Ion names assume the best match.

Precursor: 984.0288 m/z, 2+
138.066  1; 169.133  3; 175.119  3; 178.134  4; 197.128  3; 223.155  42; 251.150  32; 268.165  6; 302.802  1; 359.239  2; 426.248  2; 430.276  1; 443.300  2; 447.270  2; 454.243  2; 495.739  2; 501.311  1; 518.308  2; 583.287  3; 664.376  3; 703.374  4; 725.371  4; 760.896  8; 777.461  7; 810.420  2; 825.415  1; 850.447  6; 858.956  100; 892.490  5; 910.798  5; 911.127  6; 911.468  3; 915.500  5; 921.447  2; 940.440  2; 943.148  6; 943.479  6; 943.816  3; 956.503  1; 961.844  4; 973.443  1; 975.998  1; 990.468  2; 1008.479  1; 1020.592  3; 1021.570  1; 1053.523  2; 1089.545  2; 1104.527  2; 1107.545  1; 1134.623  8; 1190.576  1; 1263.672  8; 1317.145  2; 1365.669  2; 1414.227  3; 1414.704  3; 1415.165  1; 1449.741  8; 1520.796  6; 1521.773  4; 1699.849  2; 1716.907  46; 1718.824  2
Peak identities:
  175.12 y1 +R
  359.24 y3 +AI
  430.28 y4 +A
  501.31 y5 +A
  664.38 y6 +Y
  777.46 y7 +I
  892.49 y8 +D
  1020.59 y9 +K
  1134.62 y10 +N
  1263.67 y11 +E
  1449.74 y12 +W
  725.37 y12 2+
  1520.80 y13 +A
  760.90 y13 2+
  810.42 y14 2+ +V
  1716.91 y15 +P
  858.96 y15 2+
  915.50 y16 2+ +I
  251.15 b2 +HI
  447.27 b4 +PV
  518.31 b5 +A
  850.45 y15-NH3 2+
  223.16 a2
  169.13 int(PV-CO)
  197.13 int(PV)
  268.17 int(PVA)
  454.24 int(PVAW)
  583.29 int(PVAWE)
Proposed peptide: HIPVAWENKDIYAAAIR, confident
Mods: none | Mass error: +0.3 ppm | Intensity explained: 78% | Bonds covered: 15 of 16 | From protein: HECT domain E3 ubiquitin protein ligase 4 (Hectd4, E9Q2E4) | Protein's organism: Mus musculus | Precursor neutral mass: 1966.043 Da | Stretches of unproven order: A15-I16

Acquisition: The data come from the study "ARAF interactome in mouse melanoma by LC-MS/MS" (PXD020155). The material is from Mus musculus. Sample conditions: strain: NRAS-mutated mouse melanoma cells; material: cultured melanoma cells; medium: HAM F-12 with 10% fetal bovine serum; extract: anti-ARAF immunoprecipitation, on-bead tryptic digest. Digestion enzyme: trypsin. Setup: Q Exactive HF-X, HCD.